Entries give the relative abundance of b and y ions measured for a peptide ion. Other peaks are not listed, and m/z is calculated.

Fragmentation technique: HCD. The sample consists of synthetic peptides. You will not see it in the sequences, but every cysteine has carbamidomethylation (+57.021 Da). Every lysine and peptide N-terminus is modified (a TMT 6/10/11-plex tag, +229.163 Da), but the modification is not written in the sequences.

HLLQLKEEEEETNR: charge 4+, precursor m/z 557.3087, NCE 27
175.1190: 4.0 <y1>; 184.1182: 3.0 <b1^2>; 240.6602: 18.0 <b2^2>; 289.1619: 5.0 <y2>
297.2023: 31.0 <b3^2>; 324.6510: 2.0 <y5^2>; 361.2315: 100.0 <b4^2>; 367.2291: 43.0 <b1>
390.2096: 23.0 <y3>; 397.9374: 60.0 <b6^3>; 417.7736: 13.0 <b5^2>; 440.9516: 48.0 <b7^3>
480.3132: 82.0 <b2>; 483.9659: 36.0 <b8^3>; 502.5930: 2.0 <y10^3>; 519.2521: 27.0 <y4>
526.9800: 23.0 <b9^3>; 545.2792: 9.0 <y11^3>; 569.9943: 9.0 <b10^3>; 582.9739: 2.0 <y12^3>
593.3973: 52.0 <b3>; 596.4025: 27.0 <b6^2>; 613.0084: 4.0 <b11^3>; 648.2947: 38.0 <y5>
660.9238: 12.0 <b7^2>; 696.8439: 78.0 <y9^2>; 721.4558: 20.0 <b4>; 725.4451: 14.0 <b8^2>
753.3859: 78.0 <y10^2>; 777.3373: 44.0 <y6>; 789.9664: 8.0 <b9^2>; 817.4152: 81.0 <y11^2>
834.5399: 2.0 <b5>; 854.4877: 3.0 <b10^2>; 873.9572: 7.0 <y12^2>; 906.3799: 17.0 <y7>
1035.4225: 17.0 <y8>

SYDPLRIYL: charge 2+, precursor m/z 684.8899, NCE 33
295.1652: 4.0 <y2>; 317.2022: 4.0 <b1>; 480.2656: 3.0 <b2>; 481.2689: 12.0 <b6^2>
537.8109: 3.0 <b7^2>; 595.2925: 100.0 <b3>; 619.3425: 7.0 <b8^2>; 692.3453: 3.0 <b4>
774.4872: 87.0 <y6>; 805.4293: 2.0 <b5>; 889.5142: 1.0 <y7>; 1052.5775: 2.0 <y8>

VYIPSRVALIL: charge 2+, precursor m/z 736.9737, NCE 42
132.1019: 2.0 <y1>; 245.1860: 8.0 <y2>; 329.2386: 67.0 <b1>; 473.2896: 22.0 <b6^2>
492.3019: 54.0 <b2>; 522.8238: 4.0 <b7^2>; 558.3423: 15.0 <b8^2>; 605.3860: 100.0 <b3>
614.8844: 22.0 <b9^2>; 671.4265: 6.0 <b10^2>; 684.4767: 2.0 <y6>; 702.4388: 2.0 <b4>
771.5087: 1.0 <y7>; 789.4708: 5.0 <b5>; 868.5615: 38.0 <y8>; 981.6455: 11.0 <y9>
1044.6404: 2.0 <b7>; 1115.6775: 2.0 <b8>; 1144.7089: 32.0 <y10>; 1228.7615: 2.0 <b9>

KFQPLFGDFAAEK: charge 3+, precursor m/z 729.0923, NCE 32
294.2177: 4.0 <b1^2>; 367.7519: 8.0 <b2^2>; 376.2757: 27.0 <y1>; 397.7341: 1.0 <y5^2>
431.7812: 87.0 <b3^2>; 480.3076: 16.0 <b4^2>; 505.3183: 27.0 <y2>; 536.8496: 93.0 <b5^2>
557.2925: 2.0 <y8^2>; 576.3555: 48.0 <y3>; 587.4281: 5.0 <b1>; 610.3838: 58.0 <b6^2>
638.8945: 20.0 <b7^2>; 647.3926: 43.0 <y4>; 662.3610: 12.0 <y10^2>; 696.4080: 100.0 <b8^2>
734.4965: 5.0 <b2>; 769.9422: 44.0 <b9^2>; 794.4610: 34.0 <y5>; 805.4608: 40.0 <b10^2>
840.9793: 15.0 <b11^2>; 862.5551: 22.0 <b3>; 905.5006: 11.0 <b12^2>; 909.4879: 12.0 <y6>
966.5094: 44.0 <y7>; 1072.6919: 6.0 <b5>; 1113.5778: 30.0 <y8>; 1219.7604: 2.0 <b6>
1226.6619: 4.0 <y9>; 1276.7819: 1.0 <b7>; 1323.7146: 17.0 <y10>; 1391.8087: 3.0 <b8>
1598.8416: 1.0 <y12>

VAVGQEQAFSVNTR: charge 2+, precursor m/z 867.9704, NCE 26
175.1190: 20.0 <y1>; 276.1666: 7.0 <y2>; 329.2386: 100.0 <b1>; 390.2096: 13.0 <y3>
400.2757: 76.0 <b2>; 489.2780: 7.0 <y4>; 499.3441: 83.0 <b3>; 556.3656: 16.0 <b4>
576.3100: 20.0 <y5>; 668.3362: 1.0 <y12^2>; 684.4242: 21.0 <b5>; 703.8548: 2.0 <y13^2>
723.3784: 16.0 <y6>; 794.4155: 16.0 <y7>; 813.4668: 33.0 <b6>; 922.4741: 34.0 <y8>
941.5254: 20.0 <b7>; 1012.5625: 23.0 <b8>; 1051.5167: 18.0 <y9>; 1159.6309: 22.0 <b9>
1179.5753: 12.0 <y10>; 1236.5967: 82.0 <y11>; 1246.6630: 11.0 <b10>; 1335.6652: 39.0 <y12>
1345.7313: 11.0 <b11>; 1406.7023: 87.0 <y13>; 1459.7743: 6.0 <b12>; 1560.8219: 6.0 <b13>

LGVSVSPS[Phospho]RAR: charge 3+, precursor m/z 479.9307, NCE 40
175.1190: 44.0 <y1>; 201.6322: 5.0 <y3^2>; 246.1561: 9.0 <y2>; 343.2543: 16.0 <b1>
400.2757: 40.0 <b2>; 402.2572: 3.0 <y3>; 499.3441: 51.0 <b3>; 586.3762: 100.0 <b4>
685.4446: 16.0 <b5>; 772.4766: 10.0 <b6>

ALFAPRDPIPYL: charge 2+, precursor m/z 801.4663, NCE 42
295.1652: 44.0 <y2>; 301.2073: 91.0 <b1>; 392.2180: 45.0 <y3>; 414.2914: 66.0 <b2>
437.2451: 1.0 <y7^2>; 443.2790: 22.0 <b6^2>; 500.7925: 67.0 <b7^2>; 549.3189: 13.0 <b8^2>
561.3598: 75.0 <b3>; 602.3548: 2.0 <y5>; 605.8609: 9.0 <b9^2>; 632.3969: 100.0 <b4>
654.3873: 5.0 <b10^2>; 735.9189: 1.0 <b11^2>; 873.4828: 1.0 <y7>; 885.5508: 4.0 <b6>
970.5356: 13.0 <y8>; 1000.5778: 10.0 <b7>; 1041.5728: 7.0 <y9>; 1097.6305: 2.0 <b8>
1188.6411: 12.0 <y10>; 1210.7146: 5.0 <b9>; 1301.7252: 8.0 <y11>